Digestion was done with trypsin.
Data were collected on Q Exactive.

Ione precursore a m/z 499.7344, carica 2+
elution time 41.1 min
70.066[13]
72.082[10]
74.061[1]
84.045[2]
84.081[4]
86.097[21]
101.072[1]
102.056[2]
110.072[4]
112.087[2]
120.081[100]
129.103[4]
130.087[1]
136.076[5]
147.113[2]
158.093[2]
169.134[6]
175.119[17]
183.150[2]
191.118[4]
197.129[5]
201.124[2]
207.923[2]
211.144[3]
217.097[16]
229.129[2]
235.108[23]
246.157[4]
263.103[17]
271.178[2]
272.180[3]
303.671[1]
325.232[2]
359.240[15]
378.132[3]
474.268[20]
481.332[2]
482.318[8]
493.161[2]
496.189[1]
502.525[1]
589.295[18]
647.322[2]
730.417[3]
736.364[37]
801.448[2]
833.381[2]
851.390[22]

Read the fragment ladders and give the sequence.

Charge 2+ and m/z 499.7344 put the neutral mass of the precursor at 997.454 Da.

Take water plus a proton (19.018) as the start and read the y series from the C-terminus:
y1 175.119: +156.101 = R
y2 246.157: +71.038 = A
y3 359.240: +113.083 = L/I
y4 474.268: +115.028 = D
y5 589.295: +115.027 = D
y6 736.364: +147.069 = F
y7 851.390: +115.026 = D
MH+ - last y ion: 147.07 = F

Answer: the peptide is FDFDDIAR, with calculated mass 997.451 Da. These steps cannot tell L from I.

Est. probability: 0.99
Explained peaks:
86.097 immonium L/I
112.087 immonium R-NH3
120.081 immonium F
158.093 y1-NH3
175.119 y1
229.129 y2-NH3
235.108 a2
246.157 y2
263.103 b2
359.240 y3
378.132 int. DFD
474.268 y4
493.161 int. DFDD
589.295 y5
736.364 y6
833.381 y7-H2O
851.390 y7